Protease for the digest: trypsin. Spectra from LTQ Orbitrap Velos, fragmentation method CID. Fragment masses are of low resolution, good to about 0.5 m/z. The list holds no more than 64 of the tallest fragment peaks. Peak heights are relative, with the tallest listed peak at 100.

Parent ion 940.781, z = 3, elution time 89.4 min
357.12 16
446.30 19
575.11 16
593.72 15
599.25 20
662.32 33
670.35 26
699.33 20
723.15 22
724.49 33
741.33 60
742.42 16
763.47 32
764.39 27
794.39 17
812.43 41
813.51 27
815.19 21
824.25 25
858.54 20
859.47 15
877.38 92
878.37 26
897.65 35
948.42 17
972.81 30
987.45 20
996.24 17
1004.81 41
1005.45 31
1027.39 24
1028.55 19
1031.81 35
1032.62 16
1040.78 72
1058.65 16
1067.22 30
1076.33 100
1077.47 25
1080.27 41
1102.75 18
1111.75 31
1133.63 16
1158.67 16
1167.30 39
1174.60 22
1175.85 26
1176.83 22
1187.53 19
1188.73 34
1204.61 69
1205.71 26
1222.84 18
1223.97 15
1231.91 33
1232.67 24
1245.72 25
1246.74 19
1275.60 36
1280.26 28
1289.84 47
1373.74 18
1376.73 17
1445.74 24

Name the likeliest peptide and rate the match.
LDQIEAAAQSFAQATAQQANTSESDPK [very strong, 99%]

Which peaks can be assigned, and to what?
y21++ or y10 at 1076.33 | y8 at 877.38 | y20++ at 1040.78 | y11 at 1204.61 | b7 at 741.33 | b8 at 812.43 | b21++ at 1080.27 | y19++ at 1004.81 | y12 at 1275.60 | y17++ at 897.65 | y6 at 662.32 | b24++ at 1231.91 | y14++ at 724.49 | y7 at 763.47 | y22++ at 1111.75 | b19++ at 972.81 | b25-H2O++ at 1280.26 | b8 iso1 at 813.51 | y8 iso1 at 878.37 | y11 iso1 at 1205.71 | b6 at 670.35 | y16++ at 824.25 | b12 at 1245.72 | b10 at 1027.39 | b11 at 1174.60 | b14++ at 723.15 | b5 at 599.25 | y11-NH3 at 1187.53 | y4 at 446.30 | b10 iso1 at 1028.55 | b12 iso1 at 1246.74 | b13 at 1373.74 | b8-H2O at 794.39 | y9 at 948.42 | y13 at 1376.73 | b3 at 357.12 | b7 iso1 at 742.42

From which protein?
Chaperone protein DnaK (dnaK, Q49539, Mesomycoplasma hyopneumoniae), residues 560 to 586.

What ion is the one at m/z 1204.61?
m/z 1204.61, ion y11, the last 11 residues (QQANTSESDPK), charge 1+.

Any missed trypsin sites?
Missed sites: 0.

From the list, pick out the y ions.
y4, y6, y7, y8, y9, y11, y12, y13, y14, y16, y17, y19, y20 and y22.